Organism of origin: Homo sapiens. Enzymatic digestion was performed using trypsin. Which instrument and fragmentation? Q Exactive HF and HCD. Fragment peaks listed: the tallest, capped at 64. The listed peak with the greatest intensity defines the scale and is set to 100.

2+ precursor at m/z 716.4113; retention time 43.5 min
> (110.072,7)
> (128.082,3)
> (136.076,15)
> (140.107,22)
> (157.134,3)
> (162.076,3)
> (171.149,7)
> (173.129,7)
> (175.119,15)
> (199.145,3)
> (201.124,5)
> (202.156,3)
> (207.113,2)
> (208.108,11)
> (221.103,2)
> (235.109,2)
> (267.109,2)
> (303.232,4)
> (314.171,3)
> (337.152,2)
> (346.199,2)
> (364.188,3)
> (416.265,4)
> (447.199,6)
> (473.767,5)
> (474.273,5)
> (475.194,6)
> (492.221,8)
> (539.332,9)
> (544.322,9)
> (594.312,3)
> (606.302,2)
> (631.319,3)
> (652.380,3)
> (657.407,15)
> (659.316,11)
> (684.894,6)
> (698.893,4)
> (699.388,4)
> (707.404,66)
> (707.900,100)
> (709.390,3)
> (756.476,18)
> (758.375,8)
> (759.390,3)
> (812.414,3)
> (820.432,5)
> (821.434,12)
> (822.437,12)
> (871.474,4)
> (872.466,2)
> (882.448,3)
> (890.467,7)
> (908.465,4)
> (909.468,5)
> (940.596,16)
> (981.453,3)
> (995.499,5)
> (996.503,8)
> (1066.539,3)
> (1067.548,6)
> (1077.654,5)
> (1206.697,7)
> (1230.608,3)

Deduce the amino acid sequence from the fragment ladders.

The precursor ion (m/z 716.4113, charge 2+) has a neutral mass of 1430.808 Da.

Take water plus a proton (19.018) as the start and read the y series from the C-terminus:
y1 175.119: +156.101 = R
y3 416.265: +241.146 = a gap (could be L/I + Q, in either order)
y4 544.322: +128.057 = Q
y5 657.407: +113.085 = L/I
y6 756.476: +99.069 = V
y? 940.596: +184.120 = a gap (could be A + L/I, in either order)
y? 1077.654: +137.058 = H
y? 1206.697: +129.043 = E
Delta (MH+ - last y): 225.12 = a gap (could be P + Q, in either order)

From these steps alone: <225.12>EH<184.120>VLQ<241.146>R. I and L are not distinguished.

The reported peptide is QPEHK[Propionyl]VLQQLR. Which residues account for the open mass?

225.12: QP, 225.111 by calculation
184.120: K[Propionyl], 184.121 by calculation
241.146: QL, 241.143 by calculation
Calculated mass 1430.799 Da; observed 1430.808 Da.

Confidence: probable
What each peak is:
175.12  y1+
416.27  y3+
544.32  y4+
657.41  y5+
756.48  y6+
940.60  y7+
1077.65  y8+
539.33  y8++
1206.70  y9+
652.38  y10++
492.22  b4+
208.11  b2-H2O+
337.15  b3-H2O+
475.19  b4-NH3+
659.32  b5-NH3+
871.47  b7-NH3+
707.40  precursor-H2O++
707.90  precursor-NH3++
267.11  EH internal
110.07  Imm-H